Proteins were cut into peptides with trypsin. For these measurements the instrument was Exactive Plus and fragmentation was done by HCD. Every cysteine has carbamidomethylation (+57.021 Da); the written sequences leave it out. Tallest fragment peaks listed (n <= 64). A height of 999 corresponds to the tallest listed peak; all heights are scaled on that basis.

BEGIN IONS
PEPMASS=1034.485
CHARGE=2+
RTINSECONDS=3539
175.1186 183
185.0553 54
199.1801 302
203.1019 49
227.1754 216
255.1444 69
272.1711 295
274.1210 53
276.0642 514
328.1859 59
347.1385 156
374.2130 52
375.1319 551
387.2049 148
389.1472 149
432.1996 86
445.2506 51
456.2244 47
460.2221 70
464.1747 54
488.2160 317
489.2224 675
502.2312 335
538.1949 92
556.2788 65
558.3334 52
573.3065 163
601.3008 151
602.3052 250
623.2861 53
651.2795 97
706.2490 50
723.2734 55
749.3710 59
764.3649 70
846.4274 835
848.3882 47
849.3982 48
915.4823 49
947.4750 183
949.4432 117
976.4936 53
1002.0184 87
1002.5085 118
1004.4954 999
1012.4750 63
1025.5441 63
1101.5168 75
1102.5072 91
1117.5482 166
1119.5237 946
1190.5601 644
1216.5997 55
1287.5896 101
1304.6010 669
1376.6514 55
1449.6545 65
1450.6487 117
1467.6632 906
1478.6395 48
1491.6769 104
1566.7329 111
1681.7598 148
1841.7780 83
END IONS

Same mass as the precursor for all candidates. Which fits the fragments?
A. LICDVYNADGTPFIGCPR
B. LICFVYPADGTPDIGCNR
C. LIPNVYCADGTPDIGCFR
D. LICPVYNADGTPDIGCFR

Which one? A, LICDVYNADGTPFIGCPR.

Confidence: near certain, 99%
Explained peaks:
y1	175.12
a2	199.18
b2	227.18
y2-NH3	255.14
y2	272.17
int(IC)	274.12
int(CD)	276.06
int(CDV)	375.13
b3	387.20
int(ICD)	389.15
y3	432.20
int(YNAD)	464.17
int(ICDV)	488.22
y4	489.22
b4	502.23
int(CDVY)	538.19
a5	573.31
b5	601.30
y5	602.31
y6	749.37
b6	764.36
y7	846.43
y8	947.48
b8	949.44
y9	1004.50
y10-H2O	1101.52
y10	1119.52
y11	1190.56
y12	1304.60
y13-NH3	1450.65
y13	1467.66
y14	1566.73
y15	1681.76
y16	1841.78